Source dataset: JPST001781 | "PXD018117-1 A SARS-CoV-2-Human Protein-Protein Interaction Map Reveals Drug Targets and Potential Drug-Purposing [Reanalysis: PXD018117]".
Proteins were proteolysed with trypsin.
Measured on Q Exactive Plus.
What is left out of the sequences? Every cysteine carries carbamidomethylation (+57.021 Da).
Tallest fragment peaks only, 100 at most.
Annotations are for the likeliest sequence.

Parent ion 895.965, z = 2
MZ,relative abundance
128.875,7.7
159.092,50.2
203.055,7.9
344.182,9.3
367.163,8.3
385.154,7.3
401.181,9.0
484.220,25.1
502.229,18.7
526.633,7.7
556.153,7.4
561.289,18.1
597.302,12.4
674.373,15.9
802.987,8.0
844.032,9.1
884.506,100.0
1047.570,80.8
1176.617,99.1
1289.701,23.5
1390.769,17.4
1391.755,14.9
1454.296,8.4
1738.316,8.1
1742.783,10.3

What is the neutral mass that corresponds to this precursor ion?
It is 1789.915 Da, since (m/z − 1.00728) × 2 gives that value.

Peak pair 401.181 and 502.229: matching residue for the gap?
The spacing of 101.048 matches threonine (T), whose residue mass is 101.048.

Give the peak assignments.
ion	m/z
y_5+	561.289
y_6+ +I	674.373
y_8+ +PI	884.506
y_9+ +Y	1047.570
y_10+ +E	1176.617
y_11+ +I	1289.701
b_3+ +VDW	401.181
b_4+ +T	502.229
b_4-H2O+	484.220
b_5-H2O+	597.302
internal TIE	344.182
imm. W	159.092

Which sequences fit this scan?
VDWTIEYPIIGDELK
Match probability: 99%

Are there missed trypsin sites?
No missed sites.

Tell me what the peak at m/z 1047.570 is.
That peak, m/z 1047.570, is y_9+: the last 9 residues (YPIIGDELK), charge 1+.

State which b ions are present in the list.
b3 and b4.